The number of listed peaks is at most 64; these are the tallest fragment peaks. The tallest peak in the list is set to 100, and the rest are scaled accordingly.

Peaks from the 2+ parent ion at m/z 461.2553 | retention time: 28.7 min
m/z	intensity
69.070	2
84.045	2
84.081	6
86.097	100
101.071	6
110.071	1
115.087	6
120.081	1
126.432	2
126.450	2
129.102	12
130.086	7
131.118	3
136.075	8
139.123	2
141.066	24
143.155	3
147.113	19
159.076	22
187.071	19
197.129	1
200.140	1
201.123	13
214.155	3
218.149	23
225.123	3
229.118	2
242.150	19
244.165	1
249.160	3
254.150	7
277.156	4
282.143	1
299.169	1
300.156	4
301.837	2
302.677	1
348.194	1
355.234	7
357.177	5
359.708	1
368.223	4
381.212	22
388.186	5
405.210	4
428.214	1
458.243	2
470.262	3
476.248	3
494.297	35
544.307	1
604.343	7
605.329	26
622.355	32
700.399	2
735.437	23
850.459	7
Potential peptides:
  ADIQLYAK (99%)
PTMs: none
Formula: C42H68N10O13
Calculated mass: 920.4967 Da
Precursor error: -0.7 ppm
Cleavages seen: 7 of 7
Protein match: Importin N-terminal domain-containing protein (SMACR_04482, A0A8S9A044)
Residues: 533-540
Protein's organism: Sordaria macrospora
What each peak is: 84.045 (immonium Q-NH3), 84.081 (immonium K-NH3), 86.097 (immonium L/I), 101.071 (immonium Q), 129.102 (y1-H2O), 130.086 (y1-NH3), 136.075 (immonium Y), 147.113 (y1), 159.076 (a2), 187.071 (b2), 200.140 (y2-H2O), 201.123 (y2-NH3), 214.155 (int. IQ-CO), 218.149 (y2), 229.118 (int. DI), 242.150 (int. IQ), 249.160 (int. LY-CO), 277.156 (int. LY), 282.143 (b3-H2O), 300.156 (b3), 355.234 (int. IQL), 357.177 (int. DIQ), 359.708 (y6-NH3++), 368.223 (y6++), 381.212 (y3), 405.210 (int. QLY), 428.214 (b4), 470.262 (int. DIQL), 476.248 (int. QLYA), 494.297 (y4), 605.329 (y5-NH3), 622.355 (y5), 735.437 (y6), 850.459 (y7)

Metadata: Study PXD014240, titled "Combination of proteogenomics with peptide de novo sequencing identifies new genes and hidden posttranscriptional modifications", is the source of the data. The origin of the sample is Sordaria macrospora. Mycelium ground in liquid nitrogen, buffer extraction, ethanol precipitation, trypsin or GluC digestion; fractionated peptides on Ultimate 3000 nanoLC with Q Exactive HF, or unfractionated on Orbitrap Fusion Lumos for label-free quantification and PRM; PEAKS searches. Conditions of this sample: strain: R19027 (wild type); genotype: wild type; genome: PRJNA391581; material: mycelium; time: 7 days; medium: BMM liquid medium; method: trypsin digestion, pH 8. Proteolysis was carried out with trypsin.